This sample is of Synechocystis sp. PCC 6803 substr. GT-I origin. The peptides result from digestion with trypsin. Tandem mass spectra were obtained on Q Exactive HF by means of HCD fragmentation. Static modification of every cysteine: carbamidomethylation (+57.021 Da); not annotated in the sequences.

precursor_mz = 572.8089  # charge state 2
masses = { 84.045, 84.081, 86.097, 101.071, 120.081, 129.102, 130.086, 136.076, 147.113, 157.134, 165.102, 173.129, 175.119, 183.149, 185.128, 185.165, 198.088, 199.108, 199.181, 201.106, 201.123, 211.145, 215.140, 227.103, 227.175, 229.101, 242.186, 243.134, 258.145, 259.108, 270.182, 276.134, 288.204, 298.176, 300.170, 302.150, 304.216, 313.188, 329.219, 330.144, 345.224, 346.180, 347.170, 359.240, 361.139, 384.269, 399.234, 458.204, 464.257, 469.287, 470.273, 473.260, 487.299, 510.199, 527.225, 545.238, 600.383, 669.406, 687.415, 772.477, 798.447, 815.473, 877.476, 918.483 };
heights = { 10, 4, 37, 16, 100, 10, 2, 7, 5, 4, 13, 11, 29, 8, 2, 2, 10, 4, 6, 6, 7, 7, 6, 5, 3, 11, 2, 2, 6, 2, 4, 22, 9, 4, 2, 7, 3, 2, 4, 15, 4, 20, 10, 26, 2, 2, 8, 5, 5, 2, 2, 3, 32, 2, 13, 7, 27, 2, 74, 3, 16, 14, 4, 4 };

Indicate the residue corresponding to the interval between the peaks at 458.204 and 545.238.
The gap is 87.034, which matches serine (S), residue mass 87.032.

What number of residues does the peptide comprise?
Number of residues: 10.

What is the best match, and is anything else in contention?
(-17.03)-QAFQSLQALR (prob. 0.99)

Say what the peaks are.
84.045 [a1], 86.097 [imm(L/I)], 101.071 [imm(Q)], 120.081 [imm(F)], 157.134 [int(AL-CO)], 173.129 [int(SL-CO)], 175.119 [y1], 185.128 [int(AL)], 201.123 [int(SL)], 276.134 [int(FQ)], 288.204 [y2], 302.150 [a3], 313.188 [int(LQA)], 330.144 [b3], 347.170 [int(AFQ)], 359.240 [y3], 399.234 [y7-H2O++], 458.204 [b4], 469.287 [y4-H2O], 470.273 [y4-NH3], 473.260 [y8-NH3++], 487.299 [y4], 527.225 [b5-H2O], 545.238 [b5], 600.383 [y5], 669.406 [y6-H2O], 687.415 [y6], 798.447 [y7-NH3], 815.473 [y7]